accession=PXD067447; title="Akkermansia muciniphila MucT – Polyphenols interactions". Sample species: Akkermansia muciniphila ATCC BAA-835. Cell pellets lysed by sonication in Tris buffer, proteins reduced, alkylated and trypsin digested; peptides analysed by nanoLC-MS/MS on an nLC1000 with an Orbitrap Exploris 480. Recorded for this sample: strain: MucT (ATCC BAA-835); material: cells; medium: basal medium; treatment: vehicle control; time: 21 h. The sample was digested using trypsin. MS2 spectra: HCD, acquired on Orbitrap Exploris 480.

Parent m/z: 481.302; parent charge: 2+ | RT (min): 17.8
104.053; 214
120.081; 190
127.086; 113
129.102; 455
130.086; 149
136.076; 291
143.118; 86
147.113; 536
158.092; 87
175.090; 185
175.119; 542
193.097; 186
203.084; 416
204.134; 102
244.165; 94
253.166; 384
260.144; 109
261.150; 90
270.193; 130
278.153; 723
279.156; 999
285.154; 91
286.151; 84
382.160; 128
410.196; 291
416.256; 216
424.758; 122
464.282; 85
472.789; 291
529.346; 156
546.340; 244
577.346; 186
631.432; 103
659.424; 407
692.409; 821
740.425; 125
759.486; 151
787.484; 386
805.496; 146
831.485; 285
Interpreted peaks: 175.119 is y1 +R, 529.346 is y4 +ILQ, 692.409 is y5 +Y, 424.758 is y6++ +R, 270.193 is b2 +IR, 546.340 is b4 +YI, 659.424 is b5 +L, 787.484 is b6 +Q, 158.092 is y1-NH3, 286.151 is y2-NH3, 831.485 is y6-NH3, 253.166 is b2-NH3, 631.432 is a5, 759.486 is a6, 472.789 is precursor-NH3++, 136.076 is imm Y
Candidate: IRYILQR (confidence 50%) / LRYILQR (confidence 50%)
Mass alone cannot separate the I and L versions.
Neutral mass: 960.589 Da